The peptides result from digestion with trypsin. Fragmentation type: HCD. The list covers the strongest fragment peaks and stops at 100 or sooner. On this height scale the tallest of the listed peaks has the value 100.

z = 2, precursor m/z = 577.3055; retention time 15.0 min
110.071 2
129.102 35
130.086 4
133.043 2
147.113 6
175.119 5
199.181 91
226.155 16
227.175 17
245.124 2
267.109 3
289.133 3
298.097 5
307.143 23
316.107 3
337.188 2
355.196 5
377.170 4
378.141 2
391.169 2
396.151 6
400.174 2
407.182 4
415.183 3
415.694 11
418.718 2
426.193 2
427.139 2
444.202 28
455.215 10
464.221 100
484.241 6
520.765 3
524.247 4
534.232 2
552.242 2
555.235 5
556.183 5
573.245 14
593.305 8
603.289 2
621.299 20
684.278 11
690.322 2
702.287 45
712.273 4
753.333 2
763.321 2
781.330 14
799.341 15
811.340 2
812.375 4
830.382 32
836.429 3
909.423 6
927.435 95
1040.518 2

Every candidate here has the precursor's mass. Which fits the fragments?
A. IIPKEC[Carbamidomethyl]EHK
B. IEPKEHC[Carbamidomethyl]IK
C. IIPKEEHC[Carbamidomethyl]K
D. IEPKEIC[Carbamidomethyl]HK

Chosen: C (IIPKEEHC[Carbamidomethyl]K).

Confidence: 0.99
Explained peaks:
immonium H: 110.071
y1-H2O: 129.102
y1-NH3: 130.086
immonium C(cam): 133.043
y1: 147.113
a2: 199.181
int. PK: 226.155
b2: 227.175
int. EH: 267.109
y2-H2O: 289.133
int. HC[Carbamidomethyl]: 298.097
y2: 307.143
int. PKE-H2O: 337.188
int. PKE: 355.196
int. EEH-H2O: 378.141
int. EEH: 396.151
y6-NH3²⁺: 407.182
y6²⁺: 415.694
y3-H2O: 426.193
int. EHC[Carbamidomethyl]: 427.139
y3: 444.202
y7-H2O²⁺: 455.215
y7²⁺: 464.221
int. PKEE: 484.241
y8²⁺: 520.765
int. KEEH: 524.247
y4-H2O: 555.235
int. EEHC[Carbamidomethyl]: 556.183
y4: 573.245
int. PKEEH: 621.299
y5-H2O: 684.278
y5: 702.287
int. PKEEHC[Carbamidomethyl]: 781.330
y6-H2O: 812.375
y6: 830.382
y7-H2O: 909.423
y7: 927.435
y8: 1040.518